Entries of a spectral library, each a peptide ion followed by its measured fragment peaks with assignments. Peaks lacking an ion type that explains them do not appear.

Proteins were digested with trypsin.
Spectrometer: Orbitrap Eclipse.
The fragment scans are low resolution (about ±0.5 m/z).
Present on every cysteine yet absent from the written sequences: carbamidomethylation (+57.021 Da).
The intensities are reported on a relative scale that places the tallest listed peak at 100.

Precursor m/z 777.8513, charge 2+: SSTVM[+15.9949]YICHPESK
mass=129.2, height=63 "y_1-H2O"
mass=147.2, height=26 "y_1 or a_2"
mass=175.1, height=34 "b_2"
mass=258.1, height=39 "b_3-H2O"
mass=460.3, height=100 "y_4"
mass=591.1, height=26 "y_9^2+"
mass=597.3, height=26 "y_5"
mass=631.4, height=23 "y_10-H2O^2+"
mass=685.3, height=27 "b_6"
mass=757.4, height=45 "y_6"
mass=870.5, height=29 "y_7"
mass=1033.7, height=44 "y_8"
Match probability: 0.99